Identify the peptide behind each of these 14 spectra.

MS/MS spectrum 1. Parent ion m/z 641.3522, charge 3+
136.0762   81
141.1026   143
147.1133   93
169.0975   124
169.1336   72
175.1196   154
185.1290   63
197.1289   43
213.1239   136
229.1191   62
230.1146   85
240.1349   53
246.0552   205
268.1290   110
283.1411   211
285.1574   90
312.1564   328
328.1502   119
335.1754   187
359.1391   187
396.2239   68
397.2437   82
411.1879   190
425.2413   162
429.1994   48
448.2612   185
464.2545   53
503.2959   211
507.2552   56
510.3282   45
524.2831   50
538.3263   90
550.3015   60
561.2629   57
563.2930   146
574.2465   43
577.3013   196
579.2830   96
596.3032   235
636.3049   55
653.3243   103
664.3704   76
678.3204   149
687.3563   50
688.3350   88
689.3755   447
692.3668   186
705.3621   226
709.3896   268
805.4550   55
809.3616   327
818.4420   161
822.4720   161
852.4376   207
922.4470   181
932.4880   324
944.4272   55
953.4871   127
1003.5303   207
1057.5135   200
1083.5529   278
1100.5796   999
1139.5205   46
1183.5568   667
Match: LGNPVDLLPANLQEIGMK (confident, 99%)
Explained intensity: 56%
Identified fragments: 147.1133 [y1] | 335.1754 [y3] | 448.2612 [y4] | 577.3013 [y5] | 705.3621 [y6] | 818.4420 [y7] | 932.4880 [y8] | 1003.5303 [y9] | 1100.5796 [y10] | 285.1574 [b3] | 596.3032 [b6] | 709.3896 [b7] | 822.4720 [b8] | 687.3563 [y6-H2O] | 688.3350 [y6-NH3] | 1083.5529 [y10-NH3] | 268.1290 [b3-NH3] | 464.2545 [b5-NH3] | 579.2830 [b6-NH3] | 692.3668 [b7-NH3] | 805.4550 [b8-NH3] | 141.1026 [internal PA-CO] | 169.0975 [internal PA] | 169.1336 [internal PV-CO] | 197.1289 [internal PV] | 229.1191 [internal DL] | 283.1411 [internal PAN] | 312.1564 [internal PVD] | 396.2239 [internal LPAN] | 425.2413 [internal PVDL] | 524.2831 [internal PANLQ] | 538.3263 [internal PVDLL] | 653.3243 [internal PANLQE]

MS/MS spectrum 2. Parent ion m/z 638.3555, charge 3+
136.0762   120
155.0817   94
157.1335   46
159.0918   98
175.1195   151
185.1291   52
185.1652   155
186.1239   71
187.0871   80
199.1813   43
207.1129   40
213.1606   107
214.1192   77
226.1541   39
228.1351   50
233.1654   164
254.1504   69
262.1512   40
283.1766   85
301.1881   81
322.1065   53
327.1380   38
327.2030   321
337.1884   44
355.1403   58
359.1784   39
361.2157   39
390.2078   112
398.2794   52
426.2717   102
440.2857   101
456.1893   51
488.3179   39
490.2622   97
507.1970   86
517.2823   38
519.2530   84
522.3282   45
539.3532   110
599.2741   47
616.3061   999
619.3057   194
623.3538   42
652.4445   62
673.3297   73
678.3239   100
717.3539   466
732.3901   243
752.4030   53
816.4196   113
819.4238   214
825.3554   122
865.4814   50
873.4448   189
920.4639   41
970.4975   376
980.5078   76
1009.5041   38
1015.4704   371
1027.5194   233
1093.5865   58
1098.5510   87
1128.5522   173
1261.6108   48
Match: VLNVLIYAGPGVTPESQR (confident, 99%)
Explained intensity: 59%
Identified fragments: 175.1195 [y1] | 390.2078 [y3] | 519.2530 [y4] | 616.3061 [y5] | 717.3539 [y6] | 359.1784 [y6++] | 816.4196 [y7] | 873.4448 [y8] | 970.4975 [y9] | 1027.5194 [y10] | 1098.5510 [y11] | 1261.6108 [y12] | 213.1606 [b2] | 327.2030 [b3] | 426.2717 [b4] | 539.3532 [b5] | 652.4445 [b6] | 599.2741 [y5-NH3] | 1009.5041 [y10-H2O] | 522.3282 [b5-NH3] | 185.1652 [a2] | 398.2794 [a4] | 155.0817 [internal GP] | 186.1239 [internal NV-CO] | 214.1192 [internal NV] | 228.1351 [internal LN] | 254.1504 [internal PGV] | 440.2857 [internal LNVL] | 136.0762 [imm. Y]

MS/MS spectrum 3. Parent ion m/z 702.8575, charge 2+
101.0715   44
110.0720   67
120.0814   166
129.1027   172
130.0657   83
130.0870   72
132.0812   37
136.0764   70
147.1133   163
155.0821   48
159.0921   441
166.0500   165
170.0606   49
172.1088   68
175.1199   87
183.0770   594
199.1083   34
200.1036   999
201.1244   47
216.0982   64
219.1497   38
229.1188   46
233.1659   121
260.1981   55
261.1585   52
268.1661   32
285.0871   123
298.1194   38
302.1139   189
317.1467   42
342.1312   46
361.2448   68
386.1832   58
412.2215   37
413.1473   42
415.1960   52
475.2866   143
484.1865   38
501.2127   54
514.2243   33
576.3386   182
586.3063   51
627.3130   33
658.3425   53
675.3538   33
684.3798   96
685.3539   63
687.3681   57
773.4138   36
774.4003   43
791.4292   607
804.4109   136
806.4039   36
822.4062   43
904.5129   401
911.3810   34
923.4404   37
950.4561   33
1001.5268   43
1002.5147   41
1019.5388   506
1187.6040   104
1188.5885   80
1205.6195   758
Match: AQWDLSQTNTIK (confident, 99%)
Explained intensity: 76%
Identified fragments: 147.1133 [y1] | 260.1981 [y2] | 361.2448 [y3] | 475.2866 [y4] | 576.3386 [y5] | 791.4292 [y7] | 904.5129 [y8] | 1019.5388 [y9] | 1205.6195 [y10] | 200.1036 [b2] | 386.1832 [b3] | 501.2127 [b4] | 129.1027 [y1-H2O] | 130.0870 [y1-NH3] | 687.3681 [y6-NH3] | 773.4138 [y7-H2O] | 774.4003 [y7-NH3] | 1001.5268 [y9-H2O] | 1002.5147 [y9-NH3] | 1187.6040 [y10-H2O] | 1188.5885 [y10-NH3] | 658.3425 [y11-H2O++] | 183.0770 [b2-NH3] | 484.1865 [b4-NH3] | 172.1088 [a2] | 201.1244 [internal LS] | 216.0982 [internal SQ] | 229.1188 [internal DL] | 302.1139 [internal WD] | 317.1467 [internal SQT] | 415.1960 [internal WDL] | 101.0715 [imm. Q] | 159.0921 [imm. W]

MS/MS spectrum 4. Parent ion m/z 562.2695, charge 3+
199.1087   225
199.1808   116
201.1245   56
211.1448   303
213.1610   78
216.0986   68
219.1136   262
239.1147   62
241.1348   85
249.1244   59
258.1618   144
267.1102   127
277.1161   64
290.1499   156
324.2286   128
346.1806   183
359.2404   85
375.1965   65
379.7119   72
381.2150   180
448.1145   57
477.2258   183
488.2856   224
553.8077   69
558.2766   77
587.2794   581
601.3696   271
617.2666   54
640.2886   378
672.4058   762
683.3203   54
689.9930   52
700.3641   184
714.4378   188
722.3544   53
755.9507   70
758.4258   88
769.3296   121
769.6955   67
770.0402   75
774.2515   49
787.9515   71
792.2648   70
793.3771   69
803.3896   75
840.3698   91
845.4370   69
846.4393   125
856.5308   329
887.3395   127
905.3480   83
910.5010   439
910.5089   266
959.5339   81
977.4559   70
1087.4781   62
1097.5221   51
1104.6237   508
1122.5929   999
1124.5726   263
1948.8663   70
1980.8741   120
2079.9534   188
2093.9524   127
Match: LIDESLSSAEYMGNR (probable, 90%)
Explained intensity: 12%
Identified fragments: 346.1806 [y3] | 477.2258 [y4] | 239.1147 [y4++] | 640.2886 [y5] | 769.3296 [y6] | 840.3698 [y7] | 558.2766 [b5] | 845.4370 [b8] | 199.1808 [a2]

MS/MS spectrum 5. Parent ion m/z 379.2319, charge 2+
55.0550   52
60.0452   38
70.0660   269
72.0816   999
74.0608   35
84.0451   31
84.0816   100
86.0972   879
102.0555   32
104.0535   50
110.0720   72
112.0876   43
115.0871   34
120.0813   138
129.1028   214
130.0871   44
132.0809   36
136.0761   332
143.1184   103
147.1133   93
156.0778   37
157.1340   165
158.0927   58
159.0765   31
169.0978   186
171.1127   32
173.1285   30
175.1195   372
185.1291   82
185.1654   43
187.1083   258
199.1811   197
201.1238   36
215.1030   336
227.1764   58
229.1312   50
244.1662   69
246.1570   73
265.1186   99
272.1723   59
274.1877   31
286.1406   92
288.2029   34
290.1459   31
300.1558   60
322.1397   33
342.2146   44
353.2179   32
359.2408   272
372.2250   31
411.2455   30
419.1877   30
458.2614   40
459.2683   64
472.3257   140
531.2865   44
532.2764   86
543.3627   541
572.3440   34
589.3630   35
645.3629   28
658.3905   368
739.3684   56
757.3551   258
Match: VDALLAR (confident, 98%)
Explained intensity: 61%
Identified fragments: 175.1195 [y1] | 246.1570 [y2] | 359.2408 [y3] | 472.3257 [y4] | 543.3627 [y5] | 658.3905 [y6] | 215.1030 [b2] | 286.1406 [b3] | 158.0927 [y1-NH3] | 229.1312 [y2-NH3] | 342.2146 [y3-NH3] | 187.1083 [a2] | 157.1340 [internal AL-CO] | 185.1291 [internal AL] | 199.1811 [internal LL-CO] | 227.1764 [internal LL] | 300.1558 [internal DAL] | 72.0816 [imm. V] | 86.0972 [imm. L/I] | 112.0876 [imm. R-NH3]

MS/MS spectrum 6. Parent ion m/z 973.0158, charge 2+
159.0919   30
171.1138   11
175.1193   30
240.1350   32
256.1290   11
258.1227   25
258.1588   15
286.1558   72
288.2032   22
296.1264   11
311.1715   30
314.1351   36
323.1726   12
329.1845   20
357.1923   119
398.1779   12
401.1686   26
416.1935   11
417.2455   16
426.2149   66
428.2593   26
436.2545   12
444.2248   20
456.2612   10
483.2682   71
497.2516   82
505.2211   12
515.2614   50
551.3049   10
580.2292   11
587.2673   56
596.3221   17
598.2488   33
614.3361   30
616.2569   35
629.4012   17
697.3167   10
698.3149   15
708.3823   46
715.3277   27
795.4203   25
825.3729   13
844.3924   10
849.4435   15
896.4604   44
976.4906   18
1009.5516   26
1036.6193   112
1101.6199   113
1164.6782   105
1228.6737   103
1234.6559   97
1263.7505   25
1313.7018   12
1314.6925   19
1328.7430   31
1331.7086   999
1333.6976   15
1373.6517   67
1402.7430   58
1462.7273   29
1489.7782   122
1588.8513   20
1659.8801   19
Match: VWAVSAPPQLTSPQPGPGR (confident, 99%)
Explained intensity: 60%
Identified fragments: 175.1193 [y1] | 483.2682 [y5] | 708.3823 [y7] | 896.4604 [y9] | 1009.5516 [y10] | 1234.6559 [y12] | 1331.7086 [y13] | 1402.7430 [y14] | 1489.7782 [y15] | 1588.8513 [y16] | 1659.8801 [y17] | 286.1558 [b2] | 357.1923 [b3] | 456.2612 [b4] | 614.3361 [b6] | 1313.7018 [y13-H2O] | 1314.6925 [y13-NH3] | 596.3221 [b6-H2O] | 258.1588 [a2] | 171.1138 [internal AV] | 256.1290 [internal SAP] | 258.1227 [internal WA] | 323.1726 [internal PPQ] | 329.1845 [internal AVSA] | 436.2545 [internal PPQL] | 444.2248 [internal WAVS] | 159.0919 [imm. W]

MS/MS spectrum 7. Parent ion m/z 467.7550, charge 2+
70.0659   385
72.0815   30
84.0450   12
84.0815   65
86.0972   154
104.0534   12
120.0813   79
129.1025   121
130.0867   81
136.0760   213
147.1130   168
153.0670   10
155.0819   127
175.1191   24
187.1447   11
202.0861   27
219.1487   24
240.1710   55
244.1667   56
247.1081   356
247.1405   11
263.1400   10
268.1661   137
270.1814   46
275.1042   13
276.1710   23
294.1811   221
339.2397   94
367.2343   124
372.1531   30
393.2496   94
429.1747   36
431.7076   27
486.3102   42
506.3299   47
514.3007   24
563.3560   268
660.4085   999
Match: (-17.03)-QYPGLVFK (confident, 99%)
Explained intensity: 90%
Identified fragments: 147.1130 [y1] | 294.1811 [y2] | 393.2496 [y3] | 506.3299 [y4] | 563.3560 [y5] | 660.4085 [y6] | 275.1042 [b2] | 372.1531 [b3] | 429.1747 [b4] | 129.1025 [y1-H2O] | 130.0867 [y1-NH3] | 276.1710 [y2-H2O] | 84.0450 [a1] | 247.1081 [a2] | 155.0819 [internal PG] | 268.1661 [internal PGL] | 270.1814 [internal GLV] | 367.2343 [internal PGLV] | 514.3007 [internal PGLVF] | 70.0659 [imm. P] | 72.0815 [imm. V] | 84.0815 [imm. K-NH3] | 86.0972 [imm. L/I] | 120.0813 [imm. F] | 136.0760 [imm. Y]

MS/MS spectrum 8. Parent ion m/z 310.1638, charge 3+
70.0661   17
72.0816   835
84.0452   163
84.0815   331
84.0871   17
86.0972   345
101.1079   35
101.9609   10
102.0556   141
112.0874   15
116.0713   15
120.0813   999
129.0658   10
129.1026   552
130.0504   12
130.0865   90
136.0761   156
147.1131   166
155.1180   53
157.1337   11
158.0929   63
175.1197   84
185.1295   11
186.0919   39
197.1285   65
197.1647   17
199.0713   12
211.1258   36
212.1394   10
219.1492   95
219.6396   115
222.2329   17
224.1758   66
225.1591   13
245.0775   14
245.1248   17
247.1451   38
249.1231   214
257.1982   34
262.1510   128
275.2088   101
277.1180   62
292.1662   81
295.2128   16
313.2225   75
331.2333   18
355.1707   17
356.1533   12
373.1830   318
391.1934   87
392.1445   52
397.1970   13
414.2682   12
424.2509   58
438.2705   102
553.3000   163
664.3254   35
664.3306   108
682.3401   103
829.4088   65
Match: VFEDYKK (confident, 99%)
Explained intensity: 74%
Identified fragments: 147.1131 [y1] | 275.2088 [y2] | 438.2705 [y3] | 219.6396 [y3++] | 553.3000 [y4] | 682.3401 [y5] | 829.4088 [y6] | 247.1451 [b2] | 129.1026 [y1-H2O] | 130.0865 [y1-NH3] | 257.1982 [y2-H2O] | 211.1258 [y3-NH3++] | 664.3306 [y5-H2O] | 219.1492 [a2] | 245.0775 [internal ED] | 249.1231 [internal FE-CO] | 277.1180 [internal FE] | 292.1662 [internal YK] | 392.1445 [internal FED] | 72.0816 [imm. V] | 84.0452 [imm. E-H2O] | 84.0815 [imm. K-NH3] | 101.1079 [imm. K] | 102.0556 [imm. E] | 120.0813 [imm. F] | 136.0761 [imm. Y]

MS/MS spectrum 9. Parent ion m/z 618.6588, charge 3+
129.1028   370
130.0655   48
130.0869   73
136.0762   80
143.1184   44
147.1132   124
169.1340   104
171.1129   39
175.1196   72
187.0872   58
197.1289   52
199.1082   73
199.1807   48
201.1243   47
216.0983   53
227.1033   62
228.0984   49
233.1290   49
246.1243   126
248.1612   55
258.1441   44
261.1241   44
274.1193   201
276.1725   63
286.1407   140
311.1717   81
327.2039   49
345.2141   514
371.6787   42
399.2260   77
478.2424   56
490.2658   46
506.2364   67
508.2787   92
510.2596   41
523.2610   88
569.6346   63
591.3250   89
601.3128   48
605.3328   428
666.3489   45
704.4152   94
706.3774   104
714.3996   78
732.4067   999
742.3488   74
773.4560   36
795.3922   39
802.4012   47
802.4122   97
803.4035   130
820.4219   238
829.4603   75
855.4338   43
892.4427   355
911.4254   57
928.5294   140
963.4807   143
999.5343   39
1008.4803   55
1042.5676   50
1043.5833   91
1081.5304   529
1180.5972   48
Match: FKGDIIVPELHDASGQK (probable, 90%)
Explained intensity: 21%
Identified fragments: 147.1132 [y1] | 490.2658 [y5] | 742.3488 [y7] | 371.6787 [y7++] | 855.4338 [y8] | 1081.5304 [y10] | 1180.5972 [y11] | 276.1725 [b2] | 773.4560 [b7] | 129.1028 [y1-H2O] | 130.0869 [y1-NH3] | 258.1441 [y2-NH3] | 216.0983 [b4-NH3++]

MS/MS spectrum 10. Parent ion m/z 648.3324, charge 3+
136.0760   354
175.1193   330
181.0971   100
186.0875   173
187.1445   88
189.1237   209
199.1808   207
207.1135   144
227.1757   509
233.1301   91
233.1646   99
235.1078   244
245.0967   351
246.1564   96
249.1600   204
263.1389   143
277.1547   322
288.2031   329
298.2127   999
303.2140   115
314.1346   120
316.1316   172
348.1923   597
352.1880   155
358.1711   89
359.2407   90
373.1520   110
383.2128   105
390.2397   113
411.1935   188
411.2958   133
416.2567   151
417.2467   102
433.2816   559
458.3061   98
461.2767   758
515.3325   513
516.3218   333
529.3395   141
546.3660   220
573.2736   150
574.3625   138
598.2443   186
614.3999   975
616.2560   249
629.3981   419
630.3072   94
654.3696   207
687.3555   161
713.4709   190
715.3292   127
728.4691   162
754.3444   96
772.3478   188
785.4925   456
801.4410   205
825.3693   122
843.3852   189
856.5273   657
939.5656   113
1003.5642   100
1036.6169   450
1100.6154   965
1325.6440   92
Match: GGAATALDNDENTVVGVIAR (probable, 90%)
Explained intensity: 16%
Identified fragments: 175.1193 [y1] | 246.1564 [y2] | 359.2407 [y3] | 458.3061 [y4] | 515.3325 [y5] | 614.3999 [y6] | 713.4709 [y7] | 186.0875 [b3] | 358.1711 [b5] | 754.3444 [b9-NH3]

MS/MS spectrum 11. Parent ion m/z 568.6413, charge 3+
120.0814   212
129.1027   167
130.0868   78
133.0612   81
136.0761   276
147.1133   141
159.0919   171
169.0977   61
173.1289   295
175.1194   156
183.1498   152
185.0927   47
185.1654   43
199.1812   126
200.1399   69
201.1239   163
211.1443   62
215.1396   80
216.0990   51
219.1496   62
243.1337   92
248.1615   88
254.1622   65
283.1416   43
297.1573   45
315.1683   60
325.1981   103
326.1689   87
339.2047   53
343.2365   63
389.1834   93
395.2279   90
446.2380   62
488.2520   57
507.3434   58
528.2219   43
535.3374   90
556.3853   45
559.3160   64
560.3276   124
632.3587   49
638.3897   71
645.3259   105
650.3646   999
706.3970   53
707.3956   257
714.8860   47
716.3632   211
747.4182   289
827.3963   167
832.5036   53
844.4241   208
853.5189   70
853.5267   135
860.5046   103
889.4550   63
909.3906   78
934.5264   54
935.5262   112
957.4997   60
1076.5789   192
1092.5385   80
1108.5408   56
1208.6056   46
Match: RPAPLDPLQASYFTK (confident, 99%)
Explained intensity: 53%
Identified fragments: 147.1133 [y1] | 248.1615 [y2] | 395.2279 [y3] | 645.3259 [y5] | 716.3632 [y6] | 844.4241 [y7] | 957.4997 [y8] | 254.1622 [b2] | 325.1981 [b3] | 535.3374 [b5] | 650.3646 [b6] | 747.4182 [b7] | 860.5046 [b8] | 129.1027 [y1-H2O] | 130.0868 [y1-NH3] | 827.3963 [y7-NH3] | 632.3587 [b6-H2O] | 507.3434 [a5] | 832.5036 [a8] | 169.0977 [internal PA] | 183.1498 [internal PL-CO] | 211.1443 [internal PL] | 339.2047 [internal PLQ] | 120.0814 [imm. F] | 136.0761 [imm. Y]

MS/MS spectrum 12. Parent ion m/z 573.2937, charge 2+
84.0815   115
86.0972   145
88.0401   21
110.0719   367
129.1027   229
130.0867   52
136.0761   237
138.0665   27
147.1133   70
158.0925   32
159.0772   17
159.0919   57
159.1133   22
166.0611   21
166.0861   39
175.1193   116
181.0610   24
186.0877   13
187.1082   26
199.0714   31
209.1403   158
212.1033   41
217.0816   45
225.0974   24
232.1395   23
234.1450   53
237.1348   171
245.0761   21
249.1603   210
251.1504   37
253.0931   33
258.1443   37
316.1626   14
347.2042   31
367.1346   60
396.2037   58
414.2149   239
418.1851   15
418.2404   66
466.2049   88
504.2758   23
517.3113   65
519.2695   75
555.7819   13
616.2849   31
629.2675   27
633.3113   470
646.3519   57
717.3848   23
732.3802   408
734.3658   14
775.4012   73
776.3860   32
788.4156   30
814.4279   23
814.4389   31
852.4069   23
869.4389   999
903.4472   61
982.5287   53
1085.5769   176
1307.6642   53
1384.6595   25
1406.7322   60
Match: YIHVNWTGR (confident, 99%)
Explained intensity: 66%
Identified fragments: 175.1193 [y1] | 232.1395 [y2] | 519.2695 [y4] | 633.3113 [y5] | 732.3802 [y6] | 869.4389 [y7] | 982.5287 [y8] | 414.2149 [b3] | 158.0925 [y1-NH3] | 316.1626 [y3-NH3] | 616.2849 [y5-NH3] | 852.4069 [y7-NH3] | 396.2037 [b3-H2O] | 249.1603 [a2] | 159.0772 [internal TG] | 209.1403 [internal HV-CO] | 237.1348 [internal HV] | 251.1504 [internal IH] | 86.0972 [imm. L/I] | 110.0719 [imm. H] | 136.0761 [imm. Y] | 159.0919 [imm. W]

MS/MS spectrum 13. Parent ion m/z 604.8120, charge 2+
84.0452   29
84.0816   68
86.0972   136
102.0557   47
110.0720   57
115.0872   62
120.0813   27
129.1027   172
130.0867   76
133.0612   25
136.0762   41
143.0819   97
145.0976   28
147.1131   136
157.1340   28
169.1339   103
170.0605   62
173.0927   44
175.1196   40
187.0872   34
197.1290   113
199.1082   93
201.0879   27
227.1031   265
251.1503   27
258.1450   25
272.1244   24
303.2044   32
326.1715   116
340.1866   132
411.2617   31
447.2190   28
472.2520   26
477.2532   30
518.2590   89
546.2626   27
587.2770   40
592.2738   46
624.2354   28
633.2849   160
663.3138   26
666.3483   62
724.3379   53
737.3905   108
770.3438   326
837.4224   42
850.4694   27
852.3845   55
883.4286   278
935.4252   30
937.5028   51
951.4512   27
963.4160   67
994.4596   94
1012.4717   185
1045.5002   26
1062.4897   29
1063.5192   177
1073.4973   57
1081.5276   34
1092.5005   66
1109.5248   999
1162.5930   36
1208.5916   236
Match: AAESLASFEGVK (confident, 99%)
Explained intensity: 20%
Identified fragments: 147.1131 [y1] | 303.2044 [y3] | 666.3483 [y6] | 737.3905 [y7] | 850.4694 [y8] | 937.5028 [y9] | 143.0819 [b2] | 272.1244 [b3] | 129.1027 [y1-H2O] | 130.0867 [y1-NH3] | 115.0872 [a2] | 84.0452 [imm. E-H2O] | 84.0816 [imm. K-NH3] | 86.0972 [imm. L/I] | 102.0557 [imm. E] | 120.0813 [imm. F]

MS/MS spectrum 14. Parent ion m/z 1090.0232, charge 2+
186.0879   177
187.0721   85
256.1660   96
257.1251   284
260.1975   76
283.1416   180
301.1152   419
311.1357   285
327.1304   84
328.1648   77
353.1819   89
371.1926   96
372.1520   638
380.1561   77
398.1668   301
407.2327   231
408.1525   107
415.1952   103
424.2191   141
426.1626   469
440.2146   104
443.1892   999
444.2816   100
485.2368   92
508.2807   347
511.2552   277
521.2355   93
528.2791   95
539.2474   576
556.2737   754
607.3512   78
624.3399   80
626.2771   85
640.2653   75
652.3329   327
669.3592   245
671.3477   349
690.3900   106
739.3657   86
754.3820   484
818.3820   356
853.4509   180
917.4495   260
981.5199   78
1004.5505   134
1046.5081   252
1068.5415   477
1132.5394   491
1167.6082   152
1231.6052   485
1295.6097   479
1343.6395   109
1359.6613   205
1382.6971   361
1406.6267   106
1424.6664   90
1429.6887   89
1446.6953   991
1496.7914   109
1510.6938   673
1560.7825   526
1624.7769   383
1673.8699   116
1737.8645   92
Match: DANAALLSQYSQVM(+15.99)YTM(+15.99)LK (confident, 99%)
Explained intensity: 71%
Identified fragments: 260.1975 [y2] | 407.2327 [y3] | 508.2807 [y4] | 671.3477 [y5] | 818.3820 [y6] | 917.4495 [y7] | 1132.5394 [y9] | 1295.6097 [y10] | 1510.6938 [y12] | 187.0721 [b2] | 301.1152 [b3] | 372.1520 [b4] | 443.1892 [b5] | 556.2737 [b6] | 669.3592 [b7] | 444.2816 [y4-CH4SO] | 754.3820 [y6-CH4SO] | 853.4509 [y7-CH4SO] | 1068.5415 [y9-CH4SO] | 1231.6052 [y10-CH4SO] | 1359.6613 [y11-CH4SO] | 1406.6267 [y11-NH3] | 1446.6953 [y12-CH4SO] | 426.1626 [b5-NH3] | 539.2474 [b6-NH3] | 652.3329 [b7-NH3] | 739.3657 [b8-NH3] | 415.1952 [a5] | 528.2791 [a6] | 186.0879 [internal AN] | 256.1660 [internal AAL] | 257.1251 [internal ANA] | 328.1648 [internal ANAA]

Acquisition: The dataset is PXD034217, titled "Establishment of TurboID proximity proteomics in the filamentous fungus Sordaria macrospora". Sample organism: Sordaria macrospora. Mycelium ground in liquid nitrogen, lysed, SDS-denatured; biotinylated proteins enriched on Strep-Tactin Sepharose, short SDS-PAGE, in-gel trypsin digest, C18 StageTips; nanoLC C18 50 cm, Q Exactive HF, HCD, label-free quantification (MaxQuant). Proteins were subjected to digestion with trypsin. Instrument: Q Exactive HF. Note that fragments of known charge are reported as if singly charged.